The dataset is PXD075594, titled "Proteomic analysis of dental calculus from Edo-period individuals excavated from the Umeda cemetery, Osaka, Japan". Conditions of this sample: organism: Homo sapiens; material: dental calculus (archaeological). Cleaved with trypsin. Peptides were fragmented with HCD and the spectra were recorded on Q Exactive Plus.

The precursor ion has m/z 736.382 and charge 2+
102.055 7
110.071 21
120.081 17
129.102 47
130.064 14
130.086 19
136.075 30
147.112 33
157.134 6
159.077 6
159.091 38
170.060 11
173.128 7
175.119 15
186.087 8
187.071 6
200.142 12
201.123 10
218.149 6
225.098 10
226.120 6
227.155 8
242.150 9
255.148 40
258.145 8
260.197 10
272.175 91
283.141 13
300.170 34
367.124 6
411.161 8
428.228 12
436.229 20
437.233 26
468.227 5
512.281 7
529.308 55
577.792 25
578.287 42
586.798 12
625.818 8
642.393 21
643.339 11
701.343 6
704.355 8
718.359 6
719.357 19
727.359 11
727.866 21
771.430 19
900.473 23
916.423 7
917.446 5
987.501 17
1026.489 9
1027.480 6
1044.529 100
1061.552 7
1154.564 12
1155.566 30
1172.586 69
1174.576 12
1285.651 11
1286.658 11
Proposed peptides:
  WLQGSQ[+0.9840]ELPREK: 99%
Molecular formula: C65H102N18O21
Calculated monoisotopic mass: 1470.7467 Da
Bond coverage: 9 of 11
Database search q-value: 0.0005
Observed mass: 1470.749 Da
Order not fixed by the main ion series: P9-E11
Peak assignments:
147.11,y1
529.31,y4
642.39,y5
771.43,y6
900.47,y7
987.50,y8
1044.53,y9
1172.59,y10
586.80,y10++
643.34,y11++
300.17,b2
428.23,b3
129.10,y1-H2O
130.09,y1-NH3
258.15,y2-H2O
512.28,y4-NH3
1155.57,y10-NH3
577.79,y10-H2O++
578.29,y10-NH3++
468.23,b4-NH3
272.18,a2
727.87,p-NH3++
186.09,int. QG
242.15,int. LQ
102.06,imm E
159.09,imm W